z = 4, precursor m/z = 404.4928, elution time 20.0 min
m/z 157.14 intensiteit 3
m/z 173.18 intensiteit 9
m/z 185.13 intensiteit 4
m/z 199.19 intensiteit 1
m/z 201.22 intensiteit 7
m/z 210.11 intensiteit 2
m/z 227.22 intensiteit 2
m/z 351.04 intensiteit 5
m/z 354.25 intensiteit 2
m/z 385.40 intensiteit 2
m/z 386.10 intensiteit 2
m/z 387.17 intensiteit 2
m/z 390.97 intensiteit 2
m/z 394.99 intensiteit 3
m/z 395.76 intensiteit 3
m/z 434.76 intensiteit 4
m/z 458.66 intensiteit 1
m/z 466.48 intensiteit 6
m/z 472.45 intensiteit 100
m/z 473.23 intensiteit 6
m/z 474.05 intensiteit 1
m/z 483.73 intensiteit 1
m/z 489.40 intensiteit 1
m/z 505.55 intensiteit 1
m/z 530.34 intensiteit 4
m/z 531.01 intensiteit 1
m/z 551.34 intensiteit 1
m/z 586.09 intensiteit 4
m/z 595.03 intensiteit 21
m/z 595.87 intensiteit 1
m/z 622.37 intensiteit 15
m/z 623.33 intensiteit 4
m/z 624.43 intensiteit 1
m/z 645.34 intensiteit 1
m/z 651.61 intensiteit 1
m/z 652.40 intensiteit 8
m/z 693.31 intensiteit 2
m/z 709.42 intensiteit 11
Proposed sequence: TVLIEGSGTKPIKGSK
Confidence: probable, 90%
Competing matches: none
Mods: none | Elemental formula: C71H127N19O23 | Calculated mass: 1613.9352 Da | Precursor error: +4.2 ppm | Share of listed intensity explained: 60% | Cleavages seen: 5 of 15 | Protein match: peptidylprolyl isomerase (Tb10.61.0180, Q387Q5) | Location: 39-54 | Taxon: Trypanosoma brucei | Observed mass: 1613.942 Da
Peak assignments:
210.11,y4^2
530.34,y11^2
595.03,y12^2
434.76,y13^3
472.45,y14^3
201.22,b2
173.18,a2

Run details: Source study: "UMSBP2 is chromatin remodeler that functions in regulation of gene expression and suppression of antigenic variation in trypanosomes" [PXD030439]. Sample from Trypanosoma brucei. Experimental condition: material: cell lysate; treatment: affinity pull-down with TbUMSBP2 bait; extract: high-salt eluate, SDS-PAGE gel band, tryptic digest. The peptides come from proteins digested with trypsin. Instrument: LTQ Orbitrap, CID. MS2 resolution: low (0.5 m/z tolerance).